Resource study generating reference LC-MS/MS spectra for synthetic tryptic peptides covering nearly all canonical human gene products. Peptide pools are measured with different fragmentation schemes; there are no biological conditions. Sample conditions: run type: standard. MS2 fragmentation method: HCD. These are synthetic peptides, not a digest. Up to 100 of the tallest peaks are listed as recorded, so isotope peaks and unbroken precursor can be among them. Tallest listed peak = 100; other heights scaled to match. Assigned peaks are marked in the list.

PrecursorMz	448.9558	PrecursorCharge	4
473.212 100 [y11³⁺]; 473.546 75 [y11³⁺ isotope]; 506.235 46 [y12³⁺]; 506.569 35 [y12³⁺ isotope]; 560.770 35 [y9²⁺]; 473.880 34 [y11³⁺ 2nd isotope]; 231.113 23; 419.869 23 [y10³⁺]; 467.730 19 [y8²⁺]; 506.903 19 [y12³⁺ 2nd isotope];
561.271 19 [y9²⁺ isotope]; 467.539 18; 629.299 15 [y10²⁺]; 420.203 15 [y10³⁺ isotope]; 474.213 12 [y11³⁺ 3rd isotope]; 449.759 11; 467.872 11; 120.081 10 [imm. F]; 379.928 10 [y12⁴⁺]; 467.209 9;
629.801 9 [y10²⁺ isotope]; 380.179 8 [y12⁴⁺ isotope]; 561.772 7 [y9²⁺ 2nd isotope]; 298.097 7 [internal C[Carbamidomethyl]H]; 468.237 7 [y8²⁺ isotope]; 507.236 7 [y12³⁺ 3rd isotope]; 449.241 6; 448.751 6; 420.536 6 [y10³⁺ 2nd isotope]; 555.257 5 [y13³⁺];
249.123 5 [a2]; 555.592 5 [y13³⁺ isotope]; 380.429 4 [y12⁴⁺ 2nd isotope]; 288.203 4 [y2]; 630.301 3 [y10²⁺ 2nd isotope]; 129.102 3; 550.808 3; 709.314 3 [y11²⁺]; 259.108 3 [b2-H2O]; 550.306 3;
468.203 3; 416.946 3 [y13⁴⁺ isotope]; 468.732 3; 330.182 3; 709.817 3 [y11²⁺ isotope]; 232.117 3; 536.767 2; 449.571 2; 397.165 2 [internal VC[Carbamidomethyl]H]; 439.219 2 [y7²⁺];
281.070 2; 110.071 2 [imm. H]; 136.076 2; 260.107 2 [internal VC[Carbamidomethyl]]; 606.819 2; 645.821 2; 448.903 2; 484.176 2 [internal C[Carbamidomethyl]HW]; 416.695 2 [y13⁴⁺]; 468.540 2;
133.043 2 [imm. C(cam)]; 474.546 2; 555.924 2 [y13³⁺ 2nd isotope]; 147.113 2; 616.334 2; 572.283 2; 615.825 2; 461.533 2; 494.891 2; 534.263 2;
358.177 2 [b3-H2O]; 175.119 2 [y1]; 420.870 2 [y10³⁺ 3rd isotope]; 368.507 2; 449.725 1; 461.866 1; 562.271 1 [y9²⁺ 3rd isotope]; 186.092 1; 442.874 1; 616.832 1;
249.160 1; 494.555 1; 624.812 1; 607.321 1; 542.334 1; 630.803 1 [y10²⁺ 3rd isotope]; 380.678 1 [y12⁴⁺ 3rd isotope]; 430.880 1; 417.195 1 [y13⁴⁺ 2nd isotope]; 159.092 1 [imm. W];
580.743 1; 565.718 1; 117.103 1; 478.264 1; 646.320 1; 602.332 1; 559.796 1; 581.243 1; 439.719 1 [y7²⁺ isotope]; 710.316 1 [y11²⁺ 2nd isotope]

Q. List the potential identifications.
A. EFVC[Carbamidomethyl]HWGGC[Carbamidomethyl]SRELR - 0.99